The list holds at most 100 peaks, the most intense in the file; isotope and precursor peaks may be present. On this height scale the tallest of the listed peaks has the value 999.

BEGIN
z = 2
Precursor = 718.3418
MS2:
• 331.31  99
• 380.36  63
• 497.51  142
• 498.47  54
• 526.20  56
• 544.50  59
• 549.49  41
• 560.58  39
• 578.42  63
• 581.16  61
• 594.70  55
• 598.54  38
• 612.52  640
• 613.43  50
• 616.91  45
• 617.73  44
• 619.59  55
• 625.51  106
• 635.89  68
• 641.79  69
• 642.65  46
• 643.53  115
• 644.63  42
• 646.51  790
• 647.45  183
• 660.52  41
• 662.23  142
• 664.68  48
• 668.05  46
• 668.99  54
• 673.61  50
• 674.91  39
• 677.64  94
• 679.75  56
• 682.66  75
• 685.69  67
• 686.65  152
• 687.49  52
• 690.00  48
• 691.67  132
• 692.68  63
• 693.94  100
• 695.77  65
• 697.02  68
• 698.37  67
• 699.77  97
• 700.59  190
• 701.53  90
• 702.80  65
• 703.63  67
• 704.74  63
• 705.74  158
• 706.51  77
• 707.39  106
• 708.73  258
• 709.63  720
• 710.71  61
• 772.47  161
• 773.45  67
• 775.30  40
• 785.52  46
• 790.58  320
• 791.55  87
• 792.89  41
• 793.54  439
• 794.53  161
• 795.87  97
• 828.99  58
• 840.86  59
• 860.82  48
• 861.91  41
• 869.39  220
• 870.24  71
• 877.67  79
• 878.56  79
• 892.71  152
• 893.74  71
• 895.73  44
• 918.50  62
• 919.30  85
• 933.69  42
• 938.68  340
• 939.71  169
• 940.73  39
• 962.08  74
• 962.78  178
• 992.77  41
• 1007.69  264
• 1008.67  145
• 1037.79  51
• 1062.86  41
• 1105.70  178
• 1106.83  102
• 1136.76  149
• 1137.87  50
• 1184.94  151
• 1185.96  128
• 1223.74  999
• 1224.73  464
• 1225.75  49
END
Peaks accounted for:
y3 +PSK 331.31
y4 +W(diox) 549.49
y5 +P 646.51
y6 +M(ox) 793.54
y7 +V 892.71
y8 +D 1007.69
y9 +E 1136.76
y10 +S 1223.74
y10^2 612.52
y11^2 +V 662.23
b5 544.50
b6 +V 643.53
b7 +M(ox) 790.58
b9 +PW(diox) 1105.70
b6-H2O 625.51
b7-H2O 772.47
precursor-H2O^2 709.63
b6 13C 644.63
y5 13C 647.45
b7-H2O 13C 773.45
b7 13C 791.55
y6 13C 794.53
y7 13C 893.74
y8 13C 1008.67
b9 13C 1106.83
y9 13C 1137.87
y10 13C 1224.73
Leading candidate: IVSEDVM(ox)PW(diox)PSK
Match confidence: 90%
Alternatives: none in contention
PTMs: oxidation on M7 and dioxidation on W9
Calculated mass: 1434.6701 Da
Share of listed intensity explained: 53%
Precursor neutral mass: 1434.669 Da
Stretches of unproven order: P10-K12

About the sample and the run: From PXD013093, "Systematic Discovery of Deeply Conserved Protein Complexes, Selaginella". Species: Selaginella moellendorffii. Proteolysis: trypsin. Acquisition instrument: Orbitrap Fusion Lumos. Fragment m/z values are accurate only to about 0.5.